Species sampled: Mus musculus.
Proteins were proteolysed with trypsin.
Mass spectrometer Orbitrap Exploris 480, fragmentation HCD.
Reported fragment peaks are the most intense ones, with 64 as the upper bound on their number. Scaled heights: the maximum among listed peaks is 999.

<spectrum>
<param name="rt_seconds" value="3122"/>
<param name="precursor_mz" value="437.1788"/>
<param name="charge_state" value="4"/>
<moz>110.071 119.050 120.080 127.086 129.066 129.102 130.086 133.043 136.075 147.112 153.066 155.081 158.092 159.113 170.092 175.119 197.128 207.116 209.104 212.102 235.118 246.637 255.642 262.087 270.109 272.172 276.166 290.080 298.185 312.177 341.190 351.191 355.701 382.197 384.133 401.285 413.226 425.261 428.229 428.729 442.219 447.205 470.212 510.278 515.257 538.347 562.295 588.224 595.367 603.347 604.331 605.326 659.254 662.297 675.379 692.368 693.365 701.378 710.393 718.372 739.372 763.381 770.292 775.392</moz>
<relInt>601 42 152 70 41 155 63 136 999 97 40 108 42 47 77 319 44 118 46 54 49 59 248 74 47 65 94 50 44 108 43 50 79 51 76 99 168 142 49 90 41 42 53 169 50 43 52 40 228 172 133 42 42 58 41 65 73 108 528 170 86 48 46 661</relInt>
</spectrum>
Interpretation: C[+57.0215]EC[+57.0215]QAGFHMDPHTR, firm, 99%
PTMs: carbamidomethylation on C1 and carbamidomethylation on C3; Precursor error: -0.4 ppm; Bond coverage: 7 of 13; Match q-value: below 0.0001; Source protein: Low-density lipoprotein receptor (Ldlr, P35951); Precursor neutral mass: 1744.686 Da; Residues the ladder does not order: C1-E2, C3-F7, H8-M9
Identified fragments: 110.071 (immonium H); 175.119 (y1); 255.642 (y4²⁺); 510.278 (y4); 413.226 (y3); 120.080 (immonium F); 133.043 (a1); 207.116 (y3²⁺); 276.166 (y2); 384.133 (int HMD); 262.087 (a2); 246.637 (y4-H2O²⁺); 290.080 (b2); 209.104 (y5³⁺); 158.092 (y1-NH3); 447.205 (y7²⁺)